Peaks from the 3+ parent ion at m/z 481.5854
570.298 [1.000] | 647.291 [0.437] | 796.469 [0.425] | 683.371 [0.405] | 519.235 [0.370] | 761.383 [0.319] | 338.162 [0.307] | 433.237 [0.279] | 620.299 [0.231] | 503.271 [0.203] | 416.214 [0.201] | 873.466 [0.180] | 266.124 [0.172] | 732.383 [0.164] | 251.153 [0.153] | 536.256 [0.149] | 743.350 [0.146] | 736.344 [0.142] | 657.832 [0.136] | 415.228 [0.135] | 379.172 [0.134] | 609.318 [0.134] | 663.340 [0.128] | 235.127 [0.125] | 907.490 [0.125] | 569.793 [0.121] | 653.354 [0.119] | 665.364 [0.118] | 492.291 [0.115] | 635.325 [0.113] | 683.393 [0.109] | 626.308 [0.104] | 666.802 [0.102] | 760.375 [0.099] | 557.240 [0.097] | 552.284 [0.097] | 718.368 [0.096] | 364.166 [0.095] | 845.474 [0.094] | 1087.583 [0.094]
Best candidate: HAFYQLIHQGTK (99%)
Modified residues: none | Elemental formula: C67H99N19O17 | Calculated monoisotopic mass: 1441.7466 Da | Mass error: -8.5 ppm | Explained intensity: 64% | Bonds covered: 8 of 11 | Taxon: Homo sapiens | Observed mass: 1441.734 Da | Specificity: one end was not made by the enzyme | Residues whose order the peaks leave open: A2-F3, G10-K12
Fragment assignments:
ion	m/z
y(4)	433.24
y(5)	570.30
y(6)	683.39
y(7)	796.47
y(9)	1087.58
y(11)^2+	653.35
b(4)	519.24
b(5)	647.29
b(6)	760.38
b(7)	873.47
b(9)^2+	569.79
y(4)-18	415.23
y(4)-17	416.21
y(5)-18	552.28
y(6)-18	665.36
y(8)-17	907.49
y(10)-17^2+	609.32
b(3)-18	338.16
b(6)-17	743.35
a(6)	732.38
HQ internal	266.12
QLIH internal	492.29

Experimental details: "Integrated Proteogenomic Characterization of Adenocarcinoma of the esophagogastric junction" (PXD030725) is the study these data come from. The origin of the sample is Homo sapiens. Conditions of this sample: material: esophagogastric junction tissue. Cleavage enzyme: trypsin. Source instrument: autoflex.